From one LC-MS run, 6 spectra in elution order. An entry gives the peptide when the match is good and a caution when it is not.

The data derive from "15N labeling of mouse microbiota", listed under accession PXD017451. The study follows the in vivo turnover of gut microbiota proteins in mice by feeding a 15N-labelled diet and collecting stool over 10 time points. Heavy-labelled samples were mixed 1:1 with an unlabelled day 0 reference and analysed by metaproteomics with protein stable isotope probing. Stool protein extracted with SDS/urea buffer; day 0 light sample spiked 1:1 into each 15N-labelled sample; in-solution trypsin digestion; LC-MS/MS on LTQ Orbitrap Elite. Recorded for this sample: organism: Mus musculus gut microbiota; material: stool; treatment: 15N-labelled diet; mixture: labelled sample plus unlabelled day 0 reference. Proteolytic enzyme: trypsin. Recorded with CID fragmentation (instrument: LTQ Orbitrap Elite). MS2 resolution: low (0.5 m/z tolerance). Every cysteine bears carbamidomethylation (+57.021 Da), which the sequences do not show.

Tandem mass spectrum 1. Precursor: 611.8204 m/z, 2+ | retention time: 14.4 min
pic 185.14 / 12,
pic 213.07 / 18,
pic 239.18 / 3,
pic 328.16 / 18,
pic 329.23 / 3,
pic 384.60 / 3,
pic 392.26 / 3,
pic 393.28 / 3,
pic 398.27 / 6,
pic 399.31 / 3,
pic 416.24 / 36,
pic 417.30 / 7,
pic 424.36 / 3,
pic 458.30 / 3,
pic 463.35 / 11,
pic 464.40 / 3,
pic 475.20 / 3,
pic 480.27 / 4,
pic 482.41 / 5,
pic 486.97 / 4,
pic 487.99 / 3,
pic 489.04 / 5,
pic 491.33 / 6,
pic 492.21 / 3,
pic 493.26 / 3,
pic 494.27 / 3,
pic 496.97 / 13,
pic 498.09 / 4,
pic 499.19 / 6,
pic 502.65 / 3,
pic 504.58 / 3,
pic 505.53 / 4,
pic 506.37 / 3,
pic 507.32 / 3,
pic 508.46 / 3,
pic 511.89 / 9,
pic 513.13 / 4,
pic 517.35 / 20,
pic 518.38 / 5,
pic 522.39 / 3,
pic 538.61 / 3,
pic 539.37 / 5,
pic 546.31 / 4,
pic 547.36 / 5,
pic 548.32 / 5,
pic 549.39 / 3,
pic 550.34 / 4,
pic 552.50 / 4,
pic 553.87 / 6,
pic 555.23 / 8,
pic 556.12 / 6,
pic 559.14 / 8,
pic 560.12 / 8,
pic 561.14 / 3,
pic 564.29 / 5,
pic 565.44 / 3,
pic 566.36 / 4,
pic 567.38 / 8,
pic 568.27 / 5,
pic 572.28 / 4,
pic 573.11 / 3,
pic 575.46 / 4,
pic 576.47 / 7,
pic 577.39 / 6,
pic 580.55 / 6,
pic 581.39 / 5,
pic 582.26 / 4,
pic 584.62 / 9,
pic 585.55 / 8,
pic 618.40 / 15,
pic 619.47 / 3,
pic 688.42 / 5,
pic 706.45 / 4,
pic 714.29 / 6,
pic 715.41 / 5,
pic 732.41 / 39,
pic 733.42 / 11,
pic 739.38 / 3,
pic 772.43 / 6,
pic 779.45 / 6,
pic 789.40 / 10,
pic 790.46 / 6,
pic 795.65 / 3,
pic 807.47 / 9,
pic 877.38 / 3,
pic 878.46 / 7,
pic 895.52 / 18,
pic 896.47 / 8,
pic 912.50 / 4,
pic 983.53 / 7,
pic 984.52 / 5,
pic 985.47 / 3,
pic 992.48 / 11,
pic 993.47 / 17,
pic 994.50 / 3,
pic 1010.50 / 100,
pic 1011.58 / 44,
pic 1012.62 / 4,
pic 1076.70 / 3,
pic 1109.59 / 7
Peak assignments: 185.14 -> a2; 213.07 -> b2; 328.16 -> b3; 463.35 -> a4; 491.33 -> b4; 496.97 -> y8-H2O²⁺; 517.35 -> y4; 518.38 -> y4 iso1; 688.42 -> b6-H2O; 706.45 -> b6; 732.41 -> y6; 733.42 -> y6 iso1; 878.46 -> y7-NH3; 895.52 -> y7; 896.47 -> y7 iso1; 992.48 -> y8-H2O; 993.47 -> y8-NH3; 994.50 -> y8-NH3 iso1; 1010.50 -> y8; 1011.58 -> y8 iso1; 1109.59 -> y9
Call: LVDYQSQLEK
Chance of being right: 95%

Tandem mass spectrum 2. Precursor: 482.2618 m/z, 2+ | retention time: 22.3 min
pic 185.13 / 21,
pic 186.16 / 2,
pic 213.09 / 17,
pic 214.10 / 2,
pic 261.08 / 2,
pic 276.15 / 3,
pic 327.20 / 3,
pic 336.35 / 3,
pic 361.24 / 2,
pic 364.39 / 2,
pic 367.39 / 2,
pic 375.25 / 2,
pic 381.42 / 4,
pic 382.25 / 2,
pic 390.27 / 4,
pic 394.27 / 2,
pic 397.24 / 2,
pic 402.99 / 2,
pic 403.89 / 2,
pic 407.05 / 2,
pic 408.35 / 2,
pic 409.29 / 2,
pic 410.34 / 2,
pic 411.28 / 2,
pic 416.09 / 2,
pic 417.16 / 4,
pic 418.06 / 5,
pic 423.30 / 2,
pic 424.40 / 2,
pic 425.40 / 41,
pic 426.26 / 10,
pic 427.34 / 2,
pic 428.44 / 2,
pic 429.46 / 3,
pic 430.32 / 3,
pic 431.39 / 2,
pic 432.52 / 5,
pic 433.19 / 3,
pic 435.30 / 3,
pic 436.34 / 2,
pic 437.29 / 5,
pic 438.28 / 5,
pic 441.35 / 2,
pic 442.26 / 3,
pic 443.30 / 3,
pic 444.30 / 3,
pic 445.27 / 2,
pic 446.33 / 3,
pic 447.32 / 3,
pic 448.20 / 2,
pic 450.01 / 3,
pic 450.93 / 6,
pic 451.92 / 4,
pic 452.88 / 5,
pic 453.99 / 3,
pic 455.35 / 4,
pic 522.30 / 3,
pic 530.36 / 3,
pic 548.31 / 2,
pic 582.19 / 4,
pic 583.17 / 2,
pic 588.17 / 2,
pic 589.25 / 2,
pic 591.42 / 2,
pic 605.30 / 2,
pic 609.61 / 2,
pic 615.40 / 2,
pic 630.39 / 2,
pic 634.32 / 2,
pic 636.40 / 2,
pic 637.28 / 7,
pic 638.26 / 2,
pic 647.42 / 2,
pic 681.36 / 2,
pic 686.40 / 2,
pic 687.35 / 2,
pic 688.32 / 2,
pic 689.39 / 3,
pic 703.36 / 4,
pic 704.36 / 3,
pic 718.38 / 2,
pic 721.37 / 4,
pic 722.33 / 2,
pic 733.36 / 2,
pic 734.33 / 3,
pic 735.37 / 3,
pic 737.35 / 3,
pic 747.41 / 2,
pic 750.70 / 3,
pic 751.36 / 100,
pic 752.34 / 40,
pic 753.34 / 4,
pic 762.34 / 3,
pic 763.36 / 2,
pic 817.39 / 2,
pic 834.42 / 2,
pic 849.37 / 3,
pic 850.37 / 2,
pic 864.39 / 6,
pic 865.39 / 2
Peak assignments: 185.13 -> a2; 213.09 -> b2; 276.15 -> y2; 327.20 -> b3; 375.25 -> y3; 442.26 -> b4; 522.30 -> y4; 637.28 -> y5; 638.26 -> y5 iso1; 751.36 -> y6; 752.34 -> y6 iso1; 864.39 -> y7; 865.39 -> y7 iso1
Call: VINDFVEK
Chance of being right: 95%

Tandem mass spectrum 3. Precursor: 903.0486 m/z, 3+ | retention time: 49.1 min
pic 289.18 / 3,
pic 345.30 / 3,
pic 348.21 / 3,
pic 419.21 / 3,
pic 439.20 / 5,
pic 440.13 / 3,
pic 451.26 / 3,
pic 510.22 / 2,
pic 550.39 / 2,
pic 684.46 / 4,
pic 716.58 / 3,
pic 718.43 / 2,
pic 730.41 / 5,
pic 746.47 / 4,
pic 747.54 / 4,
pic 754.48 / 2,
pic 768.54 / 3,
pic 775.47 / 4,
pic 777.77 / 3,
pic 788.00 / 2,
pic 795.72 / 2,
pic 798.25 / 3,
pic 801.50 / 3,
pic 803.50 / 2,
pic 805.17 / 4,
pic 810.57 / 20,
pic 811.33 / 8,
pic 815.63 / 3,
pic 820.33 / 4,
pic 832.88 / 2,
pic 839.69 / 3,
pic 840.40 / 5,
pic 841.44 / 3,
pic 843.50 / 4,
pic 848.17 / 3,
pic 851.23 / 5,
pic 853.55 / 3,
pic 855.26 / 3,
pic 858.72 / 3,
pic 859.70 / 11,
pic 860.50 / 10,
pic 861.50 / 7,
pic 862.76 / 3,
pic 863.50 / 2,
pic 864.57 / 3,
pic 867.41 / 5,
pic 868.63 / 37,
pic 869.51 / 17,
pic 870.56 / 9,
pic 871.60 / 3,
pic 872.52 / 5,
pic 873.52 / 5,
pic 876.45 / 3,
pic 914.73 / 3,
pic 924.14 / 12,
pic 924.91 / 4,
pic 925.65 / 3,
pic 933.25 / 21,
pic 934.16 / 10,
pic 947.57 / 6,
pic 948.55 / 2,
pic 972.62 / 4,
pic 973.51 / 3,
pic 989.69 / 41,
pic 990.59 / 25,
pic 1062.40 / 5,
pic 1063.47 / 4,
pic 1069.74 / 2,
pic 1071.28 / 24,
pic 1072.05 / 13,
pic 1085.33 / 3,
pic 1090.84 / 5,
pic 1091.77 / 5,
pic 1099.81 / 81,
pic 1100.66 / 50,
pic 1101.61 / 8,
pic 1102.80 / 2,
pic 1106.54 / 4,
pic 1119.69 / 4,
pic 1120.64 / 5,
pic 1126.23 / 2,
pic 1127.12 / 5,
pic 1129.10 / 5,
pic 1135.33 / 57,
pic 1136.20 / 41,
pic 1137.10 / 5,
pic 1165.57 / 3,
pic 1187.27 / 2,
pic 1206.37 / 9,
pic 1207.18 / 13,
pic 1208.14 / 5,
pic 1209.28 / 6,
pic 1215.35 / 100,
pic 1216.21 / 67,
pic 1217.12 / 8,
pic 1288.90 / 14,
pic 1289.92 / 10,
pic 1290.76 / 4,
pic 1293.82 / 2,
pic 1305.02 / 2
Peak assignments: none made
Call: unidentified

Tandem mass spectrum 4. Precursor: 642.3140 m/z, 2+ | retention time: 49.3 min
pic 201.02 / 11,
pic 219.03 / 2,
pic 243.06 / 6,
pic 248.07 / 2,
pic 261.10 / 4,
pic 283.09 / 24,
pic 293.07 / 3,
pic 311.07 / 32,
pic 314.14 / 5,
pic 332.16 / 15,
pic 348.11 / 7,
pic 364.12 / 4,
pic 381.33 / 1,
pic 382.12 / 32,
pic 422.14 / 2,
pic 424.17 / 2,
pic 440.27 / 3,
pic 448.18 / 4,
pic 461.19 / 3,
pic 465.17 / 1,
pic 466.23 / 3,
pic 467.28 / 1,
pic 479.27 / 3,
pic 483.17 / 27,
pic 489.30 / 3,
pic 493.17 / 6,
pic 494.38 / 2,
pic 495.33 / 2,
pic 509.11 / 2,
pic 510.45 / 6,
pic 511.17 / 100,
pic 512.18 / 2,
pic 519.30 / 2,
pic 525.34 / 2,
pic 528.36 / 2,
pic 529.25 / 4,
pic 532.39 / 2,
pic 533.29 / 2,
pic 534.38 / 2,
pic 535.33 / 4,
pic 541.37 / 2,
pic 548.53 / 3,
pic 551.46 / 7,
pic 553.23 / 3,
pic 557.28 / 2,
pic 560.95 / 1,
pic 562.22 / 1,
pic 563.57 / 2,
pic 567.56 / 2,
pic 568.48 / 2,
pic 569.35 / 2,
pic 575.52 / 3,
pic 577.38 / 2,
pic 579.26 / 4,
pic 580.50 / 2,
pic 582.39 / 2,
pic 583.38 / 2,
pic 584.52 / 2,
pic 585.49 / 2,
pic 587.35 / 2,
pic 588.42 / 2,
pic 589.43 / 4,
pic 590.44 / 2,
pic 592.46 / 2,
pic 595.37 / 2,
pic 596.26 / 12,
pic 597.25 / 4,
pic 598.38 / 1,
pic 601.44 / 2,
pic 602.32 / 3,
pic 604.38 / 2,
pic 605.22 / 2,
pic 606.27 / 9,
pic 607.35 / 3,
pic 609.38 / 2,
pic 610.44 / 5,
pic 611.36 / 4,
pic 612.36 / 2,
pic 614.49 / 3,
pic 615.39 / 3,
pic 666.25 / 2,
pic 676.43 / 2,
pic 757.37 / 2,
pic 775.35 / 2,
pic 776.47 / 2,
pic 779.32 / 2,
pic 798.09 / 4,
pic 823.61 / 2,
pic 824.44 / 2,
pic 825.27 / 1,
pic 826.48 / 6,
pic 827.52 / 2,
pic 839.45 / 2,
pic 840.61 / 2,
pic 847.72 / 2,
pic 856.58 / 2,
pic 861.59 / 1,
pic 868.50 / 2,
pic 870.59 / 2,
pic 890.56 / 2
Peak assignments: none made
Call: unidentified

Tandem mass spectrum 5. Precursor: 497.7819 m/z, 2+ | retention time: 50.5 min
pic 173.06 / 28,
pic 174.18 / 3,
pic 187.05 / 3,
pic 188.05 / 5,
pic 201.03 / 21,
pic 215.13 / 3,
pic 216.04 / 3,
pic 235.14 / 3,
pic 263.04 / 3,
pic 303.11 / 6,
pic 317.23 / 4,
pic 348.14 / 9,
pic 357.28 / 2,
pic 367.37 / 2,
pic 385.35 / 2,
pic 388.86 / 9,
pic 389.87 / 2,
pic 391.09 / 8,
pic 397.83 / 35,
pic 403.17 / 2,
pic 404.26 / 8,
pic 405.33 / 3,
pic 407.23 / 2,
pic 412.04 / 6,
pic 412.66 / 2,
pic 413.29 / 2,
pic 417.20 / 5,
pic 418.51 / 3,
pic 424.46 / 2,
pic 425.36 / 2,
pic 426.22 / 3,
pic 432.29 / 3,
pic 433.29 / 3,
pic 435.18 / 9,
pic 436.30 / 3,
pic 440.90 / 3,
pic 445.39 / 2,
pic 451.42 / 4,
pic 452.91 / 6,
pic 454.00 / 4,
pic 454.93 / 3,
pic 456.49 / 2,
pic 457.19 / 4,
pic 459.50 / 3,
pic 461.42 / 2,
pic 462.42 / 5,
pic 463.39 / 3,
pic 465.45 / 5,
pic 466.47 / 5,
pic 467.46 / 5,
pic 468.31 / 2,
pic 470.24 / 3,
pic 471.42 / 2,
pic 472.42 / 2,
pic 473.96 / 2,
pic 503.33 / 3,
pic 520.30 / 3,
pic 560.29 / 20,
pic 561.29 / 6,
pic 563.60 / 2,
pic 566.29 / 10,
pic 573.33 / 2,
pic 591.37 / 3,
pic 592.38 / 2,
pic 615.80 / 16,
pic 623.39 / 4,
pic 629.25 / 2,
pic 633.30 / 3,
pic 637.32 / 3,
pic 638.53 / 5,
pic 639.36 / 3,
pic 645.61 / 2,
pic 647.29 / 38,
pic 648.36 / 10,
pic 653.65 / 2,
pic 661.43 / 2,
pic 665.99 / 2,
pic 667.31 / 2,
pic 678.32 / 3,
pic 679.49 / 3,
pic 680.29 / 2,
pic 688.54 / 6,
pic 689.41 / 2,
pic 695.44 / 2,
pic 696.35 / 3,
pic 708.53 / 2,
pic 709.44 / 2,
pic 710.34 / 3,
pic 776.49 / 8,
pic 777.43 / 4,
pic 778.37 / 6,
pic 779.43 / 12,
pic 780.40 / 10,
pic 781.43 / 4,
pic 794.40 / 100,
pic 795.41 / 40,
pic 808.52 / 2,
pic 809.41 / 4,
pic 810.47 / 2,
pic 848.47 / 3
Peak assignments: 173.06 -> a2; 201.03 -> b2; 317.23 -> y3; 348.14 -> b3; 388.86 -> y8-H2O²⁺; 397.83 -> y8²⁺; 404.26 -> y4; 405.33 -> y4 iso1; 407.23 -> a4; 417.20 -> b4-H2O; 435.18 -> b4; 436.30 -> b4 iso1; 503.33 -> y5; 560.29 -> y6; 561.29 -> y6 iso1; 629.25 -> y7-H2O; 647.29 -> y7; 648.36 -> y7 iso1; 678.32 -> b7; 794.40 -> y8; 795.41 -> y8 iso1; 848.47 -> b9
Call: SLFSGVSGLK
Chance of being right: 98%

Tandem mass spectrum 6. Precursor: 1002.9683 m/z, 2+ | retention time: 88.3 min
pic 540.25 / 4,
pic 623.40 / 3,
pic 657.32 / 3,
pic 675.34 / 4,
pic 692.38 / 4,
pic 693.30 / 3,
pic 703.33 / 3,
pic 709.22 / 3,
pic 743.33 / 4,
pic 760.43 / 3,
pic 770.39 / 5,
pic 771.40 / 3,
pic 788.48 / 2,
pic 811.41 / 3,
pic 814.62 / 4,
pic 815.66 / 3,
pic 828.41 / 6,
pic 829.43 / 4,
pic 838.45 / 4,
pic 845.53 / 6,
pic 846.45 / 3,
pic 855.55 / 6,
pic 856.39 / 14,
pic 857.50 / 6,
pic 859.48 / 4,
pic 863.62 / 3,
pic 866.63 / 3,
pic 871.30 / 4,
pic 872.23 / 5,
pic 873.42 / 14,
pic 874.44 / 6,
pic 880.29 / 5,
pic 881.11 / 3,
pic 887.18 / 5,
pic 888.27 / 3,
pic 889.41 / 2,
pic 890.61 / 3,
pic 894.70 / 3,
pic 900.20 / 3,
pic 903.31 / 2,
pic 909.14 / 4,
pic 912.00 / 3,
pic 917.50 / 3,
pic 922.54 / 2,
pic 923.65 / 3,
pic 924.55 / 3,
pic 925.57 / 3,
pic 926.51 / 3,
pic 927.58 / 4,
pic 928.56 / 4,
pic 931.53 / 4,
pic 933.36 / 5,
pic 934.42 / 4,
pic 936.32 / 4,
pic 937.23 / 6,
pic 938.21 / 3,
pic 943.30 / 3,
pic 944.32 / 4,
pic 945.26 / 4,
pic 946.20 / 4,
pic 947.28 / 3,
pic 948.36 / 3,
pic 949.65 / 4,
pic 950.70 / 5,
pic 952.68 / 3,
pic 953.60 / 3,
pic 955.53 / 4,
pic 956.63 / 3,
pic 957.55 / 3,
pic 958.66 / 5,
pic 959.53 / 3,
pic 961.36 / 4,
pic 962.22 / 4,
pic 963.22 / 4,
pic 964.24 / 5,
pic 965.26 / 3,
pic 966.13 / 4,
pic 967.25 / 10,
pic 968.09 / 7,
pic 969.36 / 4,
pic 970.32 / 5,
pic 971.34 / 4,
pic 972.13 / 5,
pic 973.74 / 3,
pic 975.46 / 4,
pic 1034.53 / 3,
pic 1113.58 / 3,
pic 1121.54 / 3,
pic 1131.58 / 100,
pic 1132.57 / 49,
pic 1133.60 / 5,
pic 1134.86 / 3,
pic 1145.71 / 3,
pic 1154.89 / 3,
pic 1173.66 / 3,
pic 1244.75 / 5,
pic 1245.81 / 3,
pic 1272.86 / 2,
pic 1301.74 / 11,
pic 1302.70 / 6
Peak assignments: none made
Call: none found